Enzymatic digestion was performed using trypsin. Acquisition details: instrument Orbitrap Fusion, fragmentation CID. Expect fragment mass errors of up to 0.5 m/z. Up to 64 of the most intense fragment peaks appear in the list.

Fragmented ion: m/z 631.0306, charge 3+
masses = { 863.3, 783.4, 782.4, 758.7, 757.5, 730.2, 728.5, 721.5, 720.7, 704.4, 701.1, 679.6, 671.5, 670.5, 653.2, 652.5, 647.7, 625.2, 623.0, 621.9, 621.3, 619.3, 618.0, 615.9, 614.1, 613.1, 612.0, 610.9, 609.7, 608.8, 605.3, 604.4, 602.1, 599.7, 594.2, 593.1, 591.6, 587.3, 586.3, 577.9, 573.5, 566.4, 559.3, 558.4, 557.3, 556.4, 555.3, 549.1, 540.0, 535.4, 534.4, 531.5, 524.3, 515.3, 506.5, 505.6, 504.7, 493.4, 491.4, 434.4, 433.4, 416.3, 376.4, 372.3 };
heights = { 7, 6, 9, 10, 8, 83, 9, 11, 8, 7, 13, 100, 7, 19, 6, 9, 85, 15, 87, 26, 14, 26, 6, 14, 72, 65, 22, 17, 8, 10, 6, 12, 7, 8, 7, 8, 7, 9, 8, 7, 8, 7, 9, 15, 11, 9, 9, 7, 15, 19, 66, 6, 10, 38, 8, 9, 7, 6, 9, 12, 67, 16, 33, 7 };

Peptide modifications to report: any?
Yes. What should be reported: a TMT 6/10/11-plex tag on K7 and a TMT 6/10/11-plex tag on K13.

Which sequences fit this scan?
DLVDDLK[TMT6plex]SELTGK[TMT6plex]
Certainty: 98%
Lower-ranked matches: none close

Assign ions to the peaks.
y1 at 376.4, y2 at 433.4, y2 isotope at 434.4, y3 at 534.4, y3 isotope at 535.4, b5 at 558.4, b9-H2O++ at 614.1, b9++ at 623.0, p-H2O+++ at 625.2, b10++ at 679.6, b11++ at 730.2, b12++ at 758.7

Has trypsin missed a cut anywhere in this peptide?
1 in total, after K7.

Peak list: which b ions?
b5, b9, b10, b11 and b12.

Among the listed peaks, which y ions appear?
y1, y2 and y3.

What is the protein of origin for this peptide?
Annexin A5 (Anxa5, P48036), residues 62 to 74.